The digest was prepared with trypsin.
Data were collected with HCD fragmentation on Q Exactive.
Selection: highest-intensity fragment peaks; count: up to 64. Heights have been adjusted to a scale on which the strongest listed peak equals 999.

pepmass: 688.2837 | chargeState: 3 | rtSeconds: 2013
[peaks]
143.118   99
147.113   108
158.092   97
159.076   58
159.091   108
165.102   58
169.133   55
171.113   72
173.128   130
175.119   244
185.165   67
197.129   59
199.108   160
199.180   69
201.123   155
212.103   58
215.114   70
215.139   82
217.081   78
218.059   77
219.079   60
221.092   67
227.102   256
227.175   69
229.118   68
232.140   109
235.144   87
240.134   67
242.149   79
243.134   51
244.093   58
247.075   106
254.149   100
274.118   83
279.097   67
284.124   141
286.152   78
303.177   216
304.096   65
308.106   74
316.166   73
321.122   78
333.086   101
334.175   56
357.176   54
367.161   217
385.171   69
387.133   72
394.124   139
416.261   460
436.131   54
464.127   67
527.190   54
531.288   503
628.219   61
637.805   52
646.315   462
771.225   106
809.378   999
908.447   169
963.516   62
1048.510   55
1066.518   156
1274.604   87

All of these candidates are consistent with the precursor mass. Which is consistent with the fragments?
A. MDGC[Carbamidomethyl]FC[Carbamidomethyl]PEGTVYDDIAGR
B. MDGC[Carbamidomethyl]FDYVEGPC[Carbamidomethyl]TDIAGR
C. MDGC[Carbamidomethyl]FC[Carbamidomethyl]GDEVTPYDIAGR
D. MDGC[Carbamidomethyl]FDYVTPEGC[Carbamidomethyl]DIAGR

A - MDGC[Carbamidomethyl]FC[Carbamidomethyl]PEGTVYDDIAGR. Matched b and y ions: 13 for A, 8 for B, 9 for C and 8 for D.

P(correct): 0.99
Fragment ions: 158.092 is y1-NH3; 159.076 is int(GT); 173.128 is int(TV-CO); 175.119 is y1; 199.108 is int(PE-CO); 201.123 is int(TV); 215.114 is y2-NH3; 218.059 is int(GC[Carbamidomethyl]); 219.079 is a2; 227.102 is int(PE); 229.118 is int(DI); 232.140 is y2; 242.149 is int(IAG); 247.075 is b2; 279.097 is int(YD); 284.124 is int(PEG); 286.152 is y3-NH3; 303.177 is y3; 304.096 is b3; 308.106 is int(C[Carbamidomethyl]F); 333.086 is int(DGC[Carbamidomethyl]); 357.176 is int(DIAG); 385.171 is int(PEGT); 387.133 is int(C[Carbamidomethyl]PE); 394.124 is int(YDD); 416.261 is y4; 436.131 is a4; 464.127 is b4; 531.288 is y5; 637.805 is y12-H2O²⁺; 646.315 is y6; 771.225 is b6; 809.378 is y7; 908.447 is y8; 1048.510 is y10-H2O; 1066.518 is y10; 1274.604 is y12-H2O